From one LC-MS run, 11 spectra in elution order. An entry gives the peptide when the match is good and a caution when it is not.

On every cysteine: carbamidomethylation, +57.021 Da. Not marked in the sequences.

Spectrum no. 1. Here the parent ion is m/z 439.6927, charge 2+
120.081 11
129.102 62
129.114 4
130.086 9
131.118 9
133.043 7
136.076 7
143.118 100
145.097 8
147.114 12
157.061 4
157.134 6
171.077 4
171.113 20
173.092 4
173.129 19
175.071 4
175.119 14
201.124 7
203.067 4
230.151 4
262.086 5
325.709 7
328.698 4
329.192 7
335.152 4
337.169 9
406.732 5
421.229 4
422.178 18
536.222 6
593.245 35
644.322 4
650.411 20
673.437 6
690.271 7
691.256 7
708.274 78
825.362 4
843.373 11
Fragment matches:
  175.119 y(1)
  335.152 y(2)
  422.178 y(3)
  536.222 y(4)
  593.245 y(5)
  708.274 y(6)
  171.113 b(2)
  690.271 y(6)-H2O
  691.256 y(6)-NH3
  143.118 a(2)
  129.114 imm R
  133.043 imm C(cam)
Best candidate: GLDGNSCR (prob. 99%)
Chemical formula: C32H55N13O14S
Theoretical neutral mass: 877.3712 Da
Precursor error: -0.4 ppm
Backbone bonds with an ion: 6 of 7
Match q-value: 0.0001

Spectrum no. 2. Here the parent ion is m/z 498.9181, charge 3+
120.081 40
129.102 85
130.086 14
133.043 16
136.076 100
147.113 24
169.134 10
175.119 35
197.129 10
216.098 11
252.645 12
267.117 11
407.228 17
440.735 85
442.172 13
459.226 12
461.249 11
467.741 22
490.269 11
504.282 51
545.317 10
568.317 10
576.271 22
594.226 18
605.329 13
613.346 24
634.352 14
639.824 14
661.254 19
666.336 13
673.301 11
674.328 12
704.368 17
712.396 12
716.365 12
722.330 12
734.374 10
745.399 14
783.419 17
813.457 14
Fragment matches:
  175.119 y(1)
  613.346 y(4)
  712.396 y(5)
  813.457 y(6)
  407.228 y(6)++
  666.336 y(10)++
  120.081 imm F
  136.076 imm Y
Best candidate: YDQM[Oxidation]KTVFYKR (prob. 90%)
Chemical formula: C68H103N17O19S
Theoretical neutral mass: 1493.7337 Da
Precursor error: -0.8 ppm
Backbone bonds with an ion: 5 of 10
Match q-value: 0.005

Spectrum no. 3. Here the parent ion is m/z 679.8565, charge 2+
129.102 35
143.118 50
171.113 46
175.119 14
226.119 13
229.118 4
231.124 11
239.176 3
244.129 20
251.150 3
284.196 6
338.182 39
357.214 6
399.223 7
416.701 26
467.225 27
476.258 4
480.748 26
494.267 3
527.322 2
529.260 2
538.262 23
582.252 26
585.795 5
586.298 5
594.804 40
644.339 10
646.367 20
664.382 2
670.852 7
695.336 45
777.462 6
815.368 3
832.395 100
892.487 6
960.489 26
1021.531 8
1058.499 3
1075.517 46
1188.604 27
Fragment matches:
  175.119 y(1)
  338.182 y(2)
  467.225 y(3)
  582.252 y(4)
  695.336 y(5)
  832.395 y(6)
  416.701 y(6)++
  960.489 y(7)
  480.748 y(7)++
  1075.517 y(8)
  538.262 y(8)++
  1188.604 y(9)
  594.804 y(9)++
  644.339 y(10)++
  171.113 b(2)
  284.196 b(3)
  399.223 b(4)
  527.322 b(5)
  664.382 b(6)
  777.462 b(7)
  892.487 b(8)
  1021.531 b(9)
  815.368 y(6)-NH3
  1058.499 y(8)-NH3
  529.260 y(8)-H2O++
  585.795 y(9)-H2O++
  646.367 b(6)-H2O
  143.118 a(2)
  670.852 prec-H2O++
  229.118 internal ID
  244.129 internal DK
  251.150 internal HI
  357.214 internal IDK
  586.298 y(9)-H2O++ M+1
Best candidate: AVIDKHIDEYR (prob. 99%)
Chemical formula: C60H95N17O19
Theoretical neutral mass: 1357.6990 Da
Precursor error: -0.4 ppm
Backbone bonds with an ion: 10 of 10
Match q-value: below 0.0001

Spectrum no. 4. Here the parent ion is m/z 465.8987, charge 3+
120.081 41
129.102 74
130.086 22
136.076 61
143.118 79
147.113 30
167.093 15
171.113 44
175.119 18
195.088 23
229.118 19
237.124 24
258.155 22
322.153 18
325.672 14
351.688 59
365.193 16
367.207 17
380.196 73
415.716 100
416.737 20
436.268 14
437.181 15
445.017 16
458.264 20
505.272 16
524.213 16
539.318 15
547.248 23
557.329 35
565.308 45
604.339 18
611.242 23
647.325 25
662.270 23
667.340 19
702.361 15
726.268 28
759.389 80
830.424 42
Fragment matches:
  175.119 y(1)
  322.153 y(2)
  437.181 y(3)
  524.213 y(4)
  611.242 y(5)
  726.268 y(6)
  458.264 b(4)
  557.329 b(5)
  258.155 y(2)-CH4SO
  547.248 y(5)-CH4SO
  662.270 y(6)-CH4SO
  539.318 b(5)-H2O
Best candidate: DKTLVLDSSDM[Oxidation]R (prob. 90%)
Chemical formula: C56H98N16O23S
Theoretical neutral mass: 1394.6711 Da
Precursor error: +2.2 ppm
Backbone bonds with an ion: 8 of 11
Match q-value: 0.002

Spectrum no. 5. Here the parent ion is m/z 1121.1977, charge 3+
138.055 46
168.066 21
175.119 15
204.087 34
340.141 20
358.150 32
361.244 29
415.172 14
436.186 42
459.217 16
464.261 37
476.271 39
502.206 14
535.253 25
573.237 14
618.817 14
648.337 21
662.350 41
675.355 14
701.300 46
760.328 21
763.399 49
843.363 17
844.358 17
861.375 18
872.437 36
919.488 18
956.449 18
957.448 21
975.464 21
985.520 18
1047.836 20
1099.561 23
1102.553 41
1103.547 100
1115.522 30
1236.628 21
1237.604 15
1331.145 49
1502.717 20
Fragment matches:
  175.119 y(1)
  464.261 y(4)
  872.437 y(8)
  985.520 y(9)
  1099.561 y(10)
  1236.628 y(11)
  618.817 y(11)++
  675.355 y(12)++
  1331.145 y(23)++
  1502.717 y(27)++
  1047.836 y(28)+++
  358.150 b(3)
  415.172 b(4)
  502.206 b(5)
  573.237 b(6)
  701.300 b(7)
  340.141 b(3)-H2O
  1115.522 prec-NH3+++
Best candidate: GYHGSAQPSNEHFKELDDIHNIGHVDAAFR (prob. 90%)
Chemical formula: C147H213N45O47
Theoretical neutral mass: 3360.5660 Da
Precursor error: +1.6 ppm
Backbone bonds with an ion: 13 of 29
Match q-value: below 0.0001

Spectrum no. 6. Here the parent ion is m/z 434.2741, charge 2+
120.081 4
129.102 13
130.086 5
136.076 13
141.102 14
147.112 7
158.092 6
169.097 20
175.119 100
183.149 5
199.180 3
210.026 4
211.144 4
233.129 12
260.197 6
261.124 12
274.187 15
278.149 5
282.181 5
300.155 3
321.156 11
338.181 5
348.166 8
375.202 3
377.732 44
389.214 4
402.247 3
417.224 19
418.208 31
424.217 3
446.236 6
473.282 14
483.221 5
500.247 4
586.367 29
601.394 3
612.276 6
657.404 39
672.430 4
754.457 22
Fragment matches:
  175.119 y(1)
  402.247 y(3)
  473.282 y(4)
  586.367 y(5)
  657.404 y(6)
  754.457 y(7)
  377.732 y(7)++
  211.144 b(2)
  282.181 b(3)
  158.092 y(1)-NH3
  183.149 a(2)
  141.102 internal PA-CO
  169.097 internal PA
Best candidate: IPALANLR (prob. 99%)
Chemical formula: C39H70N12O10
Theoretical neutral mass: 866.5338 Da
Precursor error: -0.2 ppm
Backbone bonds with an ion: 6 of 7
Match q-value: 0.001

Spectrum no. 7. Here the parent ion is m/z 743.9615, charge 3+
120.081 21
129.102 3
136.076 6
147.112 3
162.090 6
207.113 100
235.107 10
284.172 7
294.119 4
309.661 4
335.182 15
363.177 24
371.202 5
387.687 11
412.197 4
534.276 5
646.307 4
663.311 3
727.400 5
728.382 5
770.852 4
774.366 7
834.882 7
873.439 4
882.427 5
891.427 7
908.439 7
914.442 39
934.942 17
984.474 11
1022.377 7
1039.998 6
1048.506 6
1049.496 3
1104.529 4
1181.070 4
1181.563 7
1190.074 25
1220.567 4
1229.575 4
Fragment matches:
  1022.377 y(8)
  120.081 imm F
  136.076 imm Y
Best candidate: CTQFCHNFIGGYYCSCR (prob. 60%)

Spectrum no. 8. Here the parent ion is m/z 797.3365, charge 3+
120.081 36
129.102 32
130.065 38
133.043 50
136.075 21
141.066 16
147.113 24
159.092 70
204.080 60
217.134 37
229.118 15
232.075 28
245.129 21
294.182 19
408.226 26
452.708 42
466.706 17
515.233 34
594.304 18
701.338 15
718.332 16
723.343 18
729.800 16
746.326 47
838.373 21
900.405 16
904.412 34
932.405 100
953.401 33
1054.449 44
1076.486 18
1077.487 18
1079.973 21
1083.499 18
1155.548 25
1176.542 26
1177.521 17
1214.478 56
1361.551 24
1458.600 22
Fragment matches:
  147.113 y(1)
  294.182 y(2)
  408.226 y(3)
  594.304 y(4)
  723.343 y(5)
  838.373 y(6)
  953.401 y(7)
  1054.449 y(8)
  1214.478 y(9)
  1361.551 y(10)
  1458.600 y(11)
  729.800 y(11)++
  1079.973 y(16)++
  232.075 b(2)
  746.326 b(6)
  932.405 b(7)
  466.706 b(7)++
  515.233 b(8)++
  129.102 y(1)-H2O
  133.043 a(1)
  204.080 a(2)
  718.332 a(6)
  904.412 a(7)
  217.134 internal PF-CO
  245.129 internal PF
  120.081 imm F
  159.092 imm W
Best candidate: CATQREWPFCTDDEWNFK (prob. 99%)
Chemical formula: C105H144N28O33S2
Theoretical neutral mass: 2388.9892 Da
Precursor error: -0.6 ppm
Backbone bonds with an ion: 13 of 17
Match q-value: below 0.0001

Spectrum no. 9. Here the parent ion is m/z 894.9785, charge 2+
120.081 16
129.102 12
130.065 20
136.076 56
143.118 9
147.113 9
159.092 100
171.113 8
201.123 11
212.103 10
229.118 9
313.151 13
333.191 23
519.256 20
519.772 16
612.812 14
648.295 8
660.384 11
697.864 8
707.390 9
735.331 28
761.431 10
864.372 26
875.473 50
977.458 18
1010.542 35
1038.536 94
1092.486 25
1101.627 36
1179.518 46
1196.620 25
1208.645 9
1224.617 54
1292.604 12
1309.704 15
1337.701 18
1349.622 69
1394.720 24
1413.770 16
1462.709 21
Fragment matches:
  333.191 y(3)
  1101.627 y(11)
  1413.770 y(14)
  707.390 y(14)++
  229.118 b(2)
  201.123 a(2)
  120.081 imm F
Best candidate: DLFPNTPASTLISVTGR (prob. 90%)
Chemical formula: C79H129N21O26
Theoretical neutral mass: 1787.9418 Da
Precursor error: +0.4 ppm
Backbone bonds with an ion: 4 of 16
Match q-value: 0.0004

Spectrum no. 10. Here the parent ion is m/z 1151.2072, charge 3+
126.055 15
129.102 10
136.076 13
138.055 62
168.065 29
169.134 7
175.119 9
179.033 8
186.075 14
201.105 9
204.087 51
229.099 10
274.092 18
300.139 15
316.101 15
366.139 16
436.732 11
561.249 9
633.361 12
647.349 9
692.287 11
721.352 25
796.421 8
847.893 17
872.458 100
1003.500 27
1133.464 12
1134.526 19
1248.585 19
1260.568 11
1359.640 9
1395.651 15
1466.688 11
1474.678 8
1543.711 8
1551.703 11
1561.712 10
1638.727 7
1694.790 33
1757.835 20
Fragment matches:
  175.119 y(1)
  647.349 y(7)
  872.458 y(9)
  436.732 y(9)++
  1003.500 y(10)
  1134.526 y(11)
  1248.585 y(12)
  1395.651 y(13)
  1466.688 y(14)
  1694.790 y(16)
  847.893 y(16)++
  633.361 b(5)
  796.421 b(6)
  1260.568 b(10)
  1359.640 b(11)
  1474.678 b(12)
  1561.712 b(13)
  1757.835 b(15)
  1543.711 b(13)-H2O
  201.105 internal PM-CO
  229.099 internal PM
  300.139 internal PMA
  561.249 internal PMAFN
  692.287 internal PMAFNM
  136.076 imm Y
Best candidate: KYDLIYYDDAVDSPVPMAFNMMPQGSSGALR (prob. 99%)
Chemical formula: C153H231N37O48S3
Theoretical neutral mass: 3450.5934 Da
Precursor error: +1.8 ppm
Backbone bonds with an ion: 15 of 30
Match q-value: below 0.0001

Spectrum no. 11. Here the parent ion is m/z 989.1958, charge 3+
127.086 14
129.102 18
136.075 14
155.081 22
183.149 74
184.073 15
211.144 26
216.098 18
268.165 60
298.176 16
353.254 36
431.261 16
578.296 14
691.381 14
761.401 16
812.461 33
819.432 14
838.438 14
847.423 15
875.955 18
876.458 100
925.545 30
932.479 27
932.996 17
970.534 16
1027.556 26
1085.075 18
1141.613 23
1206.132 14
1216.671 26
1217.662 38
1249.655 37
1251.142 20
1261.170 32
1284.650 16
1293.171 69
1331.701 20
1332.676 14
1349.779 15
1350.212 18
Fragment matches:
  431.261 y(4)
  578.296 y(5)
  691.381 y(6)
  819.432 y(7)
  876.458 y(8)
  1216.671 y(11)
  1331.701 y(12)
  970.534 y(17)++
  1027.556 y(18)++
  1085.075 y(19)++
  1141.613 y(20)++
  1206.132 y(21)++
  1249.655 y(22)++
  1293.171 y(23)++
  268.165 b(3)
  761.401 b(14)++
  932.479 b(17)++
  129.102 y(1)-H2O
  812.461 y(8)-CH4SO
  925.545 y(9)-CH4SO
  1261.170 y(23)-CH4SO++
  1284.650 y(23)-NH3++
  127.086 internal GP-CO
  155.081 internal GP
  183.149 internal PL-CO
  211.144 internal PL
  298.176 internal PLS
Best candidate: LGPLSSELDNPLREIDNIIGQLM[Oxidation]NGLK (prob. 99%)
Chemical formula: C128H217N35O43S
Theoretical neutral mass: 2964.5590 Da
Precursor error: +2.2 ppm
Backbone bonds with an ion: 17 of 26
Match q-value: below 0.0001

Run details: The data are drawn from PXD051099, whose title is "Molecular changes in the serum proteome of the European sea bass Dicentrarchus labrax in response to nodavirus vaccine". Sample: Dicentrarchus labrax. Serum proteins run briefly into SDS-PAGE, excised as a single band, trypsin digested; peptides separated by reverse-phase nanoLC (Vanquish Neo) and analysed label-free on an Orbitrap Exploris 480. Recorded for this sample: material: blood serum. The digesting enzyme was trypsin. Measured on Orbitrap Exploris 480.